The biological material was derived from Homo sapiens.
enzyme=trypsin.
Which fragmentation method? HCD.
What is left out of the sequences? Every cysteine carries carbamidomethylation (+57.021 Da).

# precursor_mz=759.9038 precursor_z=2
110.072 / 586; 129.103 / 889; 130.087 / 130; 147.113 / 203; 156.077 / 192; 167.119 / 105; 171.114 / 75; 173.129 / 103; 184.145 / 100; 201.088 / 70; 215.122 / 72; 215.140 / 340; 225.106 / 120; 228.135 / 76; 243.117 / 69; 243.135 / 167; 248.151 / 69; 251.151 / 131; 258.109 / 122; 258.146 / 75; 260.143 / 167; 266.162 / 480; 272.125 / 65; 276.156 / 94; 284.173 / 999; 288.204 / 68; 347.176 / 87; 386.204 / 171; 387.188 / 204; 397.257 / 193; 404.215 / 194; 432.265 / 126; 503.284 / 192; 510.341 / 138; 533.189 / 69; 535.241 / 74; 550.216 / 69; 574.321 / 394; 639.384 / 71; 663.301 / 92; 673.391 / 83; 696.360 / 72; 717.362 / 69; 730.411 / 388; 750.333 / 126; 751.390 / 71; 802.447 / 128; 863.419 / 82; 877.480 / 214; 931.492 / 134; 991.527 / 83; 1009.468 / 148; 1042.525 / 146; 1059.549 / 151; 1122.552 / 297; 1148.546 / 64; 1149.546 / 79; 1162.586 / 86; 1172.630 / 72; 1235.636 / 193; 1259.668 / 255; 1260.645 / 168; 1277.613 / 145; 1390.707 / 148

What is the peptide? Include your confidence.
KMSIQEYELIHK (prob. 0.99)

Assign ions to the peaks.
H immonium: 110.072
y1-H2O: 129.103
y1-NH3: 130.087
y1: 147.113
int(EL-CO): 215.140
b2-NH3: 243.117
int(EL): 243.135
int(IH): 251.151
int(QE): 258.109
b2: 260.143
y2-H2O: 266.162
y2: 284.173
b3: 347.176
y3: 397.257
y4: 510.341
int(EYEL): 535.241
int(QEYE): 550.216
y5: 639.384
b6: 717.362
p-NH3^2: 751.390
y6: 802.447
y7: 931.492
b8: 1009.468
y8-NH3: 1042.525
y8: 1059.549
b9: 1122.552
y9: 1172.630
b10: 1235.636
y10: 1259.668
y11: 1390.707

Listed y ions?
y1, y2, y3, y4, y5, y6, y7, y8, y9, y10 and y11.

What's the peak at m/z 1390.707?
At m/z 1390.707: y11, corresponding to the last 11 residues (MSIQEYELIHK), charge 1+.

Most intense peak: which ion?
That's y2 at m/z 284.173, in other words the last 2 residues (HK), charge 1+.